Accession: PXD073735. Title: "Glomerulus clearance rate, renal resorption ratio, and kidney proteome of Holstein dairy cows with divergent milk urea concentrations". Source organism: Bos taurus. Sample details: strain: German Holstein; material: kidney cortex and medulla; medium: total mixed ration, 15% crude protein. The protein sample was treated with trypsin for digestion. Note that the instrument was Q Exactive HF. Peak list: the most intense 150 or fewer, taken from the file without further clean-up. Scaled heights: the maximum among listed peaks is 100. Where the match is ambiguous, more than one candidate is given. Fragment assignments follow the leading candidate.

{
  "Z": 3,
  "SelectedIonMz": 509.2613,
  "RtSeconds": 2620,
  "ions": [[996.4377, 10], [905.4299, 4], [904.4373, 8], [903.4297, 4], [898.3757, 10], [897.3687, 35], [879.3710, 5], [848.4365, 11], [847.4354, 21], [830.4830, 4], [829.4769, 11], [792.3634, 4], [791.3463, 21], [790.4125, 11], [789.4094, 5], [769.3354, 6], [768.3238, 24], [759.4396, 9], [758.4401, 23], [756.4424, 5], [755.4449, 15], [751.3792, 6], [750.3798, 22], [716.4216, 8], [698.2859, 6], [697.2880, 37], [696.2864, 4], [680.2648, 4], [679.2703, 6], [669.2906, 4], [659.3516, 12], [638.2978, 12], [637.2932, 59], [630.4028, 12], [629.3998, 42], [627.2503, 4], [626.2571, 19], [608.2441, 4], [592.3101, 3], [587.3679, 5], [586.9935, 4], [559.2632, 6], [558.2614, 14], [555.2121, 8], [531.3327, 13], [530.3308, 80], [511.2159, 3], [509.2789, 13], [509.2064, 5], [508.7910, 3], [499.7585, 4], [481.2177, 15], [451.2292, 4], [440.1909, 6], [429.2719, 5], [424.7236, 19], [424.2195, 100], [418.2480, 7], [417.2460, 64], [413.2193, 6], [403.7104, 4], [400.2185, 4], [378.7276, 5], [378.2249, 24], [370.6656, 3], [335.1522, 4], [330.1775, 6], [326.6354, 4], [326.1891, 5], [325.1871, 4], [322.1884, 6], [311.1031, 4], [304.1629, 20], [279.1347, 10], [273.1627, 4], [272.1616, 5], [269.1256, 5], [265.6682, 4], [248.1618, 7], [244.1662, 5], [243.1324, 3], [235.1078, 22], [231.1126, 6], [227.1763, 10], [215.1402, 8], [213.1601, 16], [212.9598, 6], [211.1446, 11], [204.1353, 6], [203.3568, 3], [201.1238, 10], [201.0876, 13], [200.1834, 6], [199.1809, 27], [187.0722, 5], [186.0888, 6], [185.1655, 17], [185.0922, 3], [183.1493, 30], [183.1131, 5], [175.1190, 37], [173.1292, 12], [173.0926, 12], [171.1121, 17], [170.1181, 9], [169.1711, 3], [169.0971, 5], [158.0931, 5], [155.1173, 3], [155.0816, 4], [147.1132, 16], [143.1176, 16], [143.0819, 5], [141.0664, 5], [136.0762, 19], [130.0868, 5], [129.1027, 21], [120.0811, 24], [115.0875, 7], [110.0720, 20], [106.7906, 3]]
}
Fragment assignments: 175.1190 is y1; 304.1629 is y2; 417.2460 is y3; 530.3308 is y4; 265.6682 is y4 2+; 629.3998 is y5; 758.4401 is y6; 829.4769 is y7; 440.1909 is b4; 555.2121 is b5; 626.2571 is b6; 697.2880 is b7; 768.3238 is b8; 897.3687 is b9; 996.4377 is b10; 158.0931 is y1-NH3; 400.2185 is y3-NH3; 608.2441 is b6-H2O; 679.2703 is b7-H2O; 680.2648 is b7-NH3; 879.3710 is b9-H2O; 669.2906 is a7; 110.0720 is imm. H; 418.2480 is y3 isotope; 531.3327 is y4 isotope; 630.4028 is y5 isotope; 698.2859 is b7 isotope; 759.4396 is y6 isotope; 830.4830 is y7 isotope; 898.3757 is b9 isotope
Candidates, best first:
#1 SNHTDAAAEVLLER - almost certain, 99%
Mods: none
Molecular formula: C63H104N20O24
Precursor error: +5.8 ppm
Bonds covered: 10 of 13
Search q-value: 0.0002
Protein match: 3-hydroxyisobutyryl-CoA hydrolase, mitochondrial (HIBCH, Q2HJ73)
Position in protein: 29-42
Organism: Bos taurus
Precursor neutral mass: 1524.762 Da
Cleavage: one end was not made by the enzyme
Order taken from the database: S1-T4